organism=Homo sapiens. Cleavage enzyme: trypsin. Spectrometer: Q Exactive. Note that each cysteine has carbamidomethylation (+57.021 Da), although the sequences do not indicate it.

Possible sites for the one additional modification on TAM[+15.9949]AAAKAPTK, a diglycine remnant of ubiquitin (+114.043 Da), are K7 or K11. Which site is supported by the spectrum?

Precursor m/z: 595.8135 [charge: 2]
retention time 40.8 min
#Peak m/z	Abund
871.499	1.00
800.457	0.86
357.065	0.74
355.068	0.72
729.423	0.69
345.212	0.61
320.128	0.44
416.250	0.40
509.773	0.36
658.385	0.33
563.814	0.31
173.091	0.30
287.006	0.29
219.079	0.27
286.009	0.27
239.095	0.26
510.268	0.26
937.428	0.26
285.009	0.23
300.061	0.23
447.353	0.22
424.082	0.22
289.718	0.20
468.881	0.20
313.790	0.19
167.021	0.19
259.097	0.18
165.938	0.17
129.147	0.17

When tested against y3 at 345.212 and y4 at 416.250, the placement at K7 holds and the placement at K11 does not. Assigned site K7: TAM[+15.9949]AAAK[+114.0429]APTK.

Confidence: confident
Fragment annotation:
173.091 → b2
219.079 → internal-AM[+15.9949]
320.128 → b3
345.212 → y3
416.250 → y4
509.773 → y9²⁺
563.814 → prec-CH4SO²⁺
658.385 → y5
729.423 → y6
800.457 → y7
871.499 → y8